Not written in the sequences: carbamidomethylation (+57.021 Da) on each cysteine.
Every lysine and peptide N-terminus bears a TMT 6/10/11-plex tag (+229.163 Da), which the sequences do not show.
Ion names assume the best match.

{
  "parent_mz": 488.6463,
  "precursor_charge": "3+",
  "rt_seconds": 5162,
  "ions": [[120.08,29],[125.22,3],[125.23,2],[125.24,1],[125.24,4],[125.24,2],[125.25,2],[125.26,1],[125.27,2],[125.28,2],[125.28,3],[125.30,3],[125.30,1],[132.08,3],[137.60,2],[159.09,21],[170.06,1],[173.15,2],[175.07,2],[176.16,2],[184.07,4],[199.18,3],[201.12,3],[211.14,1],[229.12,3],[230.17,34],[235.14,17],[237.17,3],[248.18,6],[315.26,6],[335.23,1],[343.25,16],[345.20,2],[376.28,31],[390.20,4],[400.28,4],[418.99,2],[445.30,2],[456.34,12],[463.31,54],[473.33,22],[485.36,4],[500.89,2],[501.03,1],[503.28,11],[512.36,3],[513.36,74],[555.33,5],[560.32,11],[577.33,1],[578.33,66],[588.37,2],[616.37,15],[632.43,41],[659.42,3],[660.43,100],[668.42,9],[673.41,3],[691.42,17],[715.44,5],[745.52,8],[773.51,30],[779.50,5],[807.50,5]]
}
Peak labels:
| m/z | ion |
|---|---|
| 376.28 | y1 |
| 463.31 | y2 |
| 578.33 | y3 |
| 691.42 | y4 |
| 343.25 | b1 |
| 456.34 | b2 |
| 513.36 | b3 |
| 660.43 | b4 |
| 773.51 | b5 |
| 445.30 | y2-H2O |
| 560.32 | y3-H2O |
| 673.41 | y4-H2O |
| 315.26 | a1 |
| 485.36 | a3 |
| 632.43 | a4 |
| 745.52 | a5 |
| 201.12 | internal LD-CO |
| 229.12 | internal LD |
| 120.08 | Imm-F |
| 230.17 | tag ion |
Top hit: LLGFLLDSK [near certain, 99%]
PTMs: only the fixed ones
Chemical formula: C64[13C]8H120N12[15N]2O17
Theoretical neutral mass: 1462.9165 Da
Precursor error: +0.4 ppm
Share of listed intensity explained: 74%
Bond coverage: 8 of 8
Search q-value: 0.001
Organism: Gadus morhua

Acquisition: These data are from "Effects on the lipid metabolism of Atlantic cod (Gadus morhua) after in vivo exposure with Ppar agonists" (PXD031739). The biological source of the sample is Gadus morhua. Peptides were produced with trypsin as the protease. MS2 spectra: HCD, acquired on Q Exactive.